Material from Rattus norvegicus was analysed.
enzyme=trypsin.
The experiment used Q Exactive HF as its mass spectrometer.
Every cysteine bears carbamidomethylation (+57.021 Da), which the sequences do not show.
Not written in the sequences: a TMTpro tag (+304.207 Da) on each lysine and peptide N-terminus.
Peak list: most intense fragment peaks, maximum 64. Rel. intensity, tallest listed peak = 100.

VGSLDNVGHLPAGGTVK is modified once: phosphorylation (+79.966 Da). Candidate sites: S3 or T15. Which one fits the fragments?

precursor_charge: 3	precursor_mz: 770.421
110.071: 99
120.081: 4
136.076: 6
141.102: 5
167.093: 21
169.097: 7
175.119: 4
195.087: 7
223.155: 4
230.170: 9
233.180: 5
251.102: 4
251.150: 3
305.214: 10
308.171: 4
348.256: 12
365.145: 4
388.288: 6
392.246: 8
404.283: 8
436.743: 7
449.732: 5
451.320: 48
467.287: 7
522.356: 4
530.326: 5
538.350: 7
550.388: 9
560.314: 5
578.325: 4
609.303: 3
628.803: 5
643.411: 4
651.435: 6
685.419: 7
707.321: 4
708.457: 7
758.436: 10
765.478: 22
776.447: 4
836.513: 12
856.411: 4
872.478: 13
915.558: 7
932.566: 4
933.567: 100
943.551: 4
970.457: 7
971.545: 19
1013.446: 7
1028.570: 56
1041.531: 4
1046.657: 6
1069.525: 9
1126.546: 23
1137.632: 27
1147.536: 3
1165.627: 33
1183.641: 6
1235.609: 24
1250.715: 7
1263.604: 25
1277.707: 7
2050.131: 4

A modification at S3 accounts for y7 at 933.567, b8 at 1126.546 and b9 at 1263.604, whereas one at T15 does not. The modification lies on S3, hence VGS[Phospho]LDNVGHLPAGGTVK.

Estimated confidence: 0.99
Assigned peaks: immonium H at 110.071; PA-CO internal at 141.102; GH-CO internal at 167.093; PA internal at 169.097; GH internal at 195.087; HL-CO internal at 223.155; HL internal at 251.150; tag ion at 305.214; GHL internal at 308.171; b1 at 404.283; y1 at 451.320; y7^2 at 467.287; b3-H3PO4 at 530.326; y2 at 550.388; b4-H3PO4 at 643.411; y3 at 651.435; y4 at 708.457; b5-H3PO4 at 758.436; y5 at 765.478; y6 at 836.513; b5 at 856.411; b6-H3PO4 at 872.478; y7-H2O at 915.558; y7 at 933.567; b6 at 970.457; b7-H3PO4 at 971.545; b8-H3PO4 at 1028.570; a7 at 1041.531; y8 at 1046.657; b7 at 1069.525; b8 at 1126.546; b9-H3PO4 at 1165.627; a9 at 1235.609; b9 at 1263.604